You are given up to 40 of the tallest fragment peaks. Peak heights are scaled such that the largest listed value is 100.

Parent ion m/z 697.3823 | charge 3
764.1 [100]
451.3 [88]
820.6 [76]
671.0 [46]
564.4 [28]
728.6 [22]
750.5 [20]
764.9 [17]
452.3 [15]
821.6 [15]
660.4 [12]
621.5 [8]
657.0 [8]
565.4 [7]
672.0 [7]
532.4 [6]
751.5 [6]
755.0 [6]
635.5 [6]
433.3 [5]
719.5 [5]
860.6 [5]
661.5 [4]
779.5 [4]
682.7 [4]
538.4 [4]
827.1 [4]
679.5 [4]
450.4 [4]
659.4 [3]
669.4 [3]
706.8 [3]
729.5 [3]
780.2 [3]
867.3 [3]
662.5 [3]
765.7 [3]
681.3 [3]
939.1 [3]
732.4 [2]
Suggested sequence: (tmtpro)-QVQSLTC(triox)EVDALK(tmtpro), highly likely
Mods: a TMTpro tag on the N-terminus, trioxidation on C7 and a TMTpro tag on K13 | Molecular formula: C76[13C]14H154N18[15N]4O31S | Theoretical neutral mass: 2089.1222 Da | Precursor mass error: +1.4 ppm | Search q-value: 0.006 | Protein match: Vimentin (VIM, P08670) | Position in protein: 322-334 | Organism: Homo sapiens | Order not shown by the fragments: Q1-V2, S4-L5, T6-E8
Peak assignments: y1 = 451.3; y1 isotope = 452.3; b2 = 532.4; y2 = 564.4; b8++ = 621.5; y3 = 635.5; b3 = 660.4; b3 isotope = 661.5; b9++ = 671.0; b10++ = 728.6; y4-H2O = 732.4; y4 = 750.5; y4 isotope = 751.5; b11++ = 764.1; b12++ = 820.6; b5 = 860.6

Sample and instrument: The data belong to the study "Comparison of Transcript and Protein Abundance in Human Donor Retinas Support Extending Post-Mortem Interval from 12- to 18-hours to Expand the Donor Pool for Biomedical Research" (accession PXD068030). The sample under study is from Homo sapiens. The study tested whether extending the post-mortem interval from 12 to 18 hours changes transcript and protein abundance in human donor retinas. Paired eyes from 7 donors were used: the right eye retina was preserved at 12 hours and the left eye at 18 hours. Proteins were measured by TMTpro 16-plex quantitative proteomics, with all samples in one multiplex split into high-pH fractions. Sample details: material: retina (macular punch inferior to fovea); mixed in multiplex: post-mortem interval 12 h and 18 h, 7 donors; fraction: high pH fraction 22% acetonitrile. enzyme=trypsin. The fragmentation method was CID, and the measurements were made on Orbitrap Eclipse. Fragment m/z values are accurate only to about 0.5.